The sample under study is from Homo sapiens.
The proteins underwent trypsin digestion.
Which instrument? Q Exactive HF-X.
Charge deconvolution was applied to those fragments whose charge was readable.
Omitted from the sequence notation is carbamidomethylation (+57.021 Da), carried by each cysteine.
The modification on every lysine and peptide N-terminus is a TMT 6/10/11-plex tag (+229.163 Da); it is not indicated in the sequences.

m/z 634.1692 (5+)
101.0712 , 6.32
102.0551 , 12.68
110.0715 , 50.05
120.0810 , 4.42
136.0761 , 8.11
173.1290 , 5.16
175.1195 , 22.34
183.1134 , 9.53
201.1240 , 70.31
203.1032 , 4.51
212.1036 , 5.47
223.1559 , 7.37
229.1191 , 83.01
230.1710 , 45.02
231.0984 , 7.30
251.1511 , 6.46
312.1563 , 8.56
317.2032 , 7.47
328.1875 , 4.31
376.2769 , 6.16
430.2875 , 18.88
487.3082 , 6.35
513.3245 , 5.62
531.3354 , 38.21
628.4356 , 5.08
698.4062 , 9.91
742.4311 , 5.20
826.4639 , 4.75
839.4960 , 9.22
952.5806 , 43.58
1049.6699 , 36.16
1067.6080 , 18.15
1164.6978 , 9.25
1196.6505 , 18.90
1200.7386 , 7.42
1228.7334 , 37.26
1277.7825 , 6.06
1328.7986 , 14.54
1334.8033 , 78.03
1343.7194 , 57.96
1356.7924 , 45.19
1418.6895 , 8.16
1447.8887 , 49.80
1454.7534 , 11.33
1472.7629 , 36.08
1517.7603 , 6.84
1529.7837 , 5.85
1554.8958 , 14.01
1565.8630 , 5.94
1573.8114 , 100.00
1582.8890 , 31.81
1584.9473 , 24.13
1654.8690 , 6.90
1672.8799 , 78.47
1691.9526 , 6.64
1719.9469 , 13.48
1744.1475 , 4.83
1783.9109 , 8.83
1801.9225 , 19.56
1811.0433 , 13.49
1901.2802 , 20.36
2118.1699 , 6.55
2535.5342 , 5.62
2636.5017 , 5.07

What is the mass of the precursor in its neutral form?
3165.810 Da [(m/z − 1.00728) × 5].

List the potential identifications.
SITPNEKQPEHLGLDQYIIKR
Confidence: 99%
Could also be: none found

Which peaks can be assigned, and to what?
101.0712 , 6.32 [immonium Q]
102.0551 , 12.68 [immonium E]
110.0715 , 50.05 [immonium H]
120.0810 , 4.42 [unknown]
136.0761 , 8.11 [immonium Y]
173.1290 , 5.16 [unknown]
175.1195 , 22.34 [y1]
183.1134 , 9.53 [unknown]
201.1240 , 70.31 [LD-CO internal]
203.1032 , 4.51 [unknown]
212.1036 , 5.47 [PN internal]
223.1559 , 7.37 [HL-CO internal]
229.1191 , 83.01 [LD internal]
230.1710 , 45.02 [whole tag]
231.0984 , 7.30 [unknown]
251.1511 , 6.46 [HL internal]
312.1563 , 8.56 [unknown]
317.2032 , 7.47 [b1]
328.1875 , 4.31 [unknown]
376.2769 , 6.16 [unknown]
430.2875 , 18.88 [b2]
487.3082 , 6.35 [EK internal]
513.3245 , 5.62 [b3-H2O]
531.3354 , 38.21 [b3]
628.4356 , 5.08 [y3-NH3]
698.4062 , 9.91 [PNEK internal]
742.4311 , 5.20 [b5]
826.4639 , 4.75 [PNEKQ internal]
839.4960 , 9.22 [unknown]
952.5806 , 43.58 [unknown]
1049.6699 , 36.16 [y6]
1067.6080 , 18.15 [unknown]
1164.6978 , 9.25 [y7]
1196.6505 , 18.90 [unknown]
1200.7386 , 7.42 [a7]
1228.7334 , 37.26 [b7]
1277.7825 , 6.06 [y8]
1328.7986 , 14.54 [a8]
1334.8033 , 78.03 [y9]
1343.7194 , 57.96 [unknown]
1356.7924 , 45.19 [b8]
1418.6895 , 8.16 [unknown]
1447.8887 , 49.80 [y10]
1454.7534 , 11.33 [unknown]
1472.7629 , 36.08 [unknown]
1517.7603 , 6.84 [unknown]
1529.7837 , 5.85 [unknown]
1554.8958 , 14.01 [a10]
1565.8630 , 5.94 [b10-NH3]
1573.8114 , 100.00 [unknown]
1582.8890 , 31.81 [b10]
1584.9473 , 24.13 [y11]
1654.8690 , 6.90 [unknown]
1672.8799 , 78.47 [unknown]
1691.9526 , 6.64 [a11]
1719.9469 , 13.48 [b11]
1744.1475 , 4.83 [unknown]
1783.9109 , 8.83 [unknown]
1801.9225 , 19.56 [unknown]
1811.0433 , 13.49 [y13]
1901.2802 , 20.36 [unknown]
2118.1699 , 6.55 [b15]
2535.5342 , 5.62 [unknown]
2636.5017 , 5.07 [y18]